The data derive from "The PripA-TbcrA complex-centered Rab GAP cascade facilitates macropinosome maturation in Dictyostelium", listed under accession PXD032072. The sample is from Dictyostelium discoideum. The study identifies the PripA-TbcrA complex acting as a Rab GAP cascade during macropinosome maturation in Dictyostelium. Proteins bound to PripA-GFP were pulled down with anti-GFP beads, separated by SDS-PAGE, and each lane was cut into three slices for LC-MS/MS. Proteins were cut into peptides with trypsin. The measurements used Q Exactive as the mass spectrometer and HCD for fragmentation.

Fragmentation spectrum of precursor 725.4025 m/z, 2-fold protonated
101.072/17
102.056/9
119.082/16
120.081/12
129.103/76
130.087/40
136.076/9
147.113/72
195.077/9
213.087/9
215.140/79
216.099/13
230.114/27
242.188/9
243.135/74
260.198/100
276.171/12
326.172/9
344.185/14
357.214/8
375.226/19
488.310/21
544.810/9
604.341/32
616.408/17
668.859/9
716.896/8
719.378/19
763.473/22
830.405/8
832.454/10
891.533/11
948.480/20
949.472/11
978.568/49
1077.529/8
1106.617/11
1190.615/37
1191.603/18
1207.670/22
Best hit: LETQSQFKLDIK
Match confidence: high
PTMs: none
Error: +2.0 ppm
From protein: PH domain-containing protein DDB_G0275795 (DDB_G0275795, Q1ZXL0)
Taxon: Dictyostelium discoideum
Assignments:
mz,ion
147.113,y1
260.198,y2
375.226,y3
488.310,y4
616.408,y5
763.473,y6
891.533,y7
978.568,y8
1106.617,y9
1207.670,y10
604.341,y10²⁺
668.859,y11²⁺
243.135,b2
344.185,b3
1190.615,b10
129.103,y1-H2O
130.087,y1-NH3
242.188,y2-H2O
357.214,y3-H2O
544.810,y9-H2O²⁺
326.172,b3-H2O
215.140,a2
716.896,parent-NH3²⁺
216.099,internal QS
230.114,internal TQ
276.171,internal FK
101.072,immonium Q
102.056,immonium E
120.081,immonium F